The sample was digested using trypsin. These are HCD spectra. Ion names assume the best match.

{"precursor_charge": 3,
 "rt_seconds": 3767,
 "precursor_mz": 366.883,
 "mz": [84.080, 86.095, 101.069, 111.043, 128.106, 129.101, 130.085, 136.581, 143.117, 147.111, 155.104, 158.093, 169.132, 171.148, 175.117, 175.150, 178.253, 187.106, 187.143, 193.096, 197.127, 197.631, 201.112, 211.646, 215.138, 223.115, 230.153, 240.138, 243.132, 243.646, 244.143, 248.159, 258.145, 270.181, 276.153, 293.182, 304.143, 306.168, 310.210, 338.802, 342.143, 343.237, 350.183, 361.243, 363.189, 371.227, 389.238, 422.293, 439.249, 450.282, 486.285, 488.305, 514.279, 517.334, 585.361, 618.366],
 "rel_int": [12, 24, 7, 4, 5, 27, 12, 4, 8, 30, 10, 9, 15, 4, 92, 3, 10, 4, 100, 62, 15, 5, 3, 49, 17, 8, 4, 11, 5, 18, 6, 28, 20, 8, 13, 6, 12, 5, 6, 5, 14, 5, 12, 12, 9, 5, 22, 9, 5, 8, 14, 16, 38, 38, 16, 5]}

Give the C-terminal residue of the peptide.
The residue is lysine (K).

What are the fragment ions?
| m/z | ion |
|---|---|
| 147.11 | y1 +K |
| 276.15 | y2 +E |
| 389.24 | y3 +L |
| 488.31 | y4 +V |
| 585.36 | y5 +P |
| 293.18 | y5^2 |
| 304.14 | b2 +M[+15.9949]R |
| 514.28 | b4 +PL |
| 306.17 | b5^2 +P |
| 129.10 | y1-H2O |
| 130.09 | y1-NH3 |
| 258.15 | y2-H2O |
| 371.23 | y3-H2O |
| 450.28 | b4-CH4SO |
| 486.29 | a4 |
| 310.21 | int LPV |
| 84.08 | immonium K-NH3 |
| 86.10 | immonium L/I |

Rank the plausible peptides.
M[+15.9949]RPLPVLEK (firm)

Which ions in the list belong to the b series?
b2, b4 and b5.